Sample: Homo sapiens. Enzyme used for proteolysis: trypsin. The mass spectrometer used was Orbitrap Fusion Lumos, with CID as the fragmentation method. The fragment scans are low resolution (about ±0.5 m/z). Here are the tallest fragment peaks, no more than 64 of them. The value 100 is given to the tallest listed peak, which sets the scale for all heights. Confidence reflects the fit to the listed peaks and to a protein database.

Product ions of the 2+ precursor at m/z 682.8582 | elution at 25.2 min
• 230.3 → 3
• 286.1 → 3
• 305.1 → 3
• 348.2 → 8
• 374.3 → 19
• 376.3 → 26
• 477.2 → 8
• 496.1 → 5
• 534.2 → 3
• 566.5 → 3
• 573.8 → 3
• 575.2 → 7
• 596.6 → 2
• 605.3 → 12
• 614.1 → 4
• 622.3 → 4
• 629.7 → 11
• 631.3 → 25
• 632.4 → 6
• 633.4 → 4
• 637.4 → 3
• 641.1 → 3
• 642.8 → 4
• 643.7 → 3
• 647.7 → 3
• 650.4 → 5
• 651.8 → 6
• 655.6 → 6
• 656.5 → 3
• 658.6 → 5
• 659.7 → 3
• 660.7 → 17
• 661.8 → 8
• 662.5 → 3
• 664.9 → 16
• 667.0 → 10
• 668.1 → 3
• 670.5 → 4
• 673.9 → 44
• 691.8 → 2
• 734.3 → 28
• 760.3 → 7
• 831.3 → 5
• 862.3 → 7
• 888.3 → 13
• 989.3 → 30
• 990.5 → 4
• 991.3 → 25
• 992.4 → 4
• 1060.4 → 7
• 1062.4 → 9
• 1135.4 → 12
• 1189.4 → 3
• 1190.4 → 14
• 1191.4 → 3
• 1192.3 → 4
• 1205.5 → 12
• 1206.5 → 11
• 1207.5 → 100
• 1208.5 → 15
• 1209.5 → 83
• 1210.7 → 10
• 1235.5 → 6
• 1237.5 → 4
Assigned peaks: 673.9 p-H2O 2+ | 989.3 y_9 | 734.3 b_5 | 376.3 b_1 | 991.3 b_7 | 631.3 y_5 | 374.3 y_3 | 1190.4 b_9 | 888.3 y_8 | 605.3 b_4 | 1062.4 b_8 | 477.2 b_2 | 348.2 a_1 | 760.3 y_6 | 862.3 b_6 | 632.4 y_5 13C | 831.3 y_7 | 990.5 y_9 13C | 992.4 b_7 13C | 534.2 b_3 | 1191.4 b_9 13C | 286.1 y_2-NH3
Match: [TMTpro]-ATGAEQEAQR - 0.99
Elemental formula: C49[13C]7H94N16[15N]2O21 | Explained intensity: 42% | Bonds covered: 9 of 9 | Protein: GTPase IMAP family member 4 (GIMAP4, Q9NUV9) | Protein positions: 193-202 | Taxon: Homo sapiens | Measured neutral mass: 1363.702 Da | Stretches of unproven order: none